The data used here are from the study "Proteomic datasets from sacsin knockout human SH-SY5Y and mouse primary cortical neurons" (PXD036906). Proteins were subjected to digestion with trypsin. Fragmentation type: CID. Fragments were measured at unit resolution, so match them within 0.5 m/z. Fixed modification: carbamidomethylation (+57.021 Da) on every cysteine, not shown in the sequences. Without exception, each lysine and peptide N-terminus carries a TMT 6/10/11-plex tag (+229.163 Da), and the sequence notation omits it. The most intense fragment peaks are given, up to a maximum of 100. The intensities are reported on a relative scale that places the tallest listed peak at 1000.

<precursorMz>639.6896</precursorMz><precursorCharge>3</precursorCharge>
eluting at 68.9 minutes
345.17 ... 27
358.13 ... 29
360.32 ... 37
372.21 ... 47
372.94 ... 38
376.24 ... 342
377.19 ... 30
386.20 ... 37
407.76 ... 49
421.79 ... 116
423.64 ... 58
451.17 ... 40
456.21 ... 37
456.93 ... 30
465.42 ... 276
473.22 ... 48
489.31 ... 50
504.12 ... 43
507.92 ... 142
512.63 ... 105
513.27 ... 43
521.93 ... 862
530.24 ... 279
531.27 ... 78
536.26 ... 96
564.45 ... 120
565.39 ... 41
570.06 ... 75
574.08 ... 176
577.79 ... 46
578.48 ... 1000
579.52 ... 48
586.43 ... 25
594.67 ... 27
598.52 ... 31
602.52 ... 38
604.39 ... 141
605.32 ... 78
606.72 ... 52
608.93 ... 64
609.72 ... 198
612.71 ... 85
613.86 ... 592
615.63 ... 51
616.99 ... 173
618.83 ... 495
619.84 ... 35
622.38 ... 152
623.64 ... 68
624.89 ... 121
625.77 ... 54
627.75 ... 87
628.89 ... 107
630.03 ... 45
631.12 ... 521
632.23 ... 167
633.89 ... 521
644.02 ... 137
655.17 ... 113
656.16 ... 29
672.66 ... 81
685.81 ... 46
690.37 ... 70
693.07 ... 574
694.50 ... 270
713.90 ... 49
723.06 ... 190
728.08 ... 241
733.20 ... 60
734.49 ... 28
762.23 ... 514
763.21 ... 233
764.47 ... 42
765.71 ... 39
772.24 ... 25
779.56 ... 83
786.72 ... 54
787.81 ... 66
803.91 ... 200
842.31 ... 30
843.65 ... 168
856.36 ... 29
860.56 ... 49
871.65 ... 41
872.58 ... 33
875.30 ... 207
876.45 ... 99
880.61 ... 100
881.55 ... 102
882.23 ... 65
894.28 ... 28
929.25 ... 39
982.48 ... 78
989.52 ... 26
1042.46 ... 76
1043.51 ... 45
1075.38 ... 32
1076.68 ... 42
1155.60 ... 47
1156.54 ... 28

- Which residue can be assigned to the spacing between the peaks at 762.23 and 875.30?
  The spacing comes out at 113.07. That corresponds to leucine or isoleucine (L/I), residue mass 113.08.

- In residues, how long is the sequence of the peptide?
  Number of residues: 16.

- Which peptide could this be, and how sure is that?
  DRGNVASLIMTGLQGR
Certainty: confident, 99%

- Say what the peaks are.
  m/z 578.48: b9²⁺
m/z 521.93: b8²⁺
m/z 633.89: parent-H2O³⁺
m/z 631.12: y6
m/z 762.23: y7
m/z 530.24: y5
m/z 465.42: b7²⁺
m/z 694.50: b11²⁺
m/z 763.21: y7 M+1
m/z 875.30: y8
m/z 723.06: b12²⁺
m/z 574.08: y11²⁺
m/z 843.65: b14²⁺
m/z 632.23: y6 M+1
m/z 644.02: b10²⁺
m/z 421.79: b6²⁺
m/z 655.17: b4-NH3
m/z 512.63: b8-H2O²⁺
m/z 876.45: y8 M+1
m/z 779.56: b13²⁺
m/z 531.27: y5 M+1
m/z 1042.46: b8
m/z 1155.60: b9
m/z 1043.51: b8 M+1
m/z 929.25: b7
m/z 1075.38: y10
m/z 842.31: b6
m/z 656.16: b4-NH3 M+1
m/z 1156.54: b9 M+1
m/z 345.17: b1

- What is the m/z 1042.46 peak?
  For m/z 1042.46, the assignment is b8: the first 8 residues (DRGNVASL), charge 1+.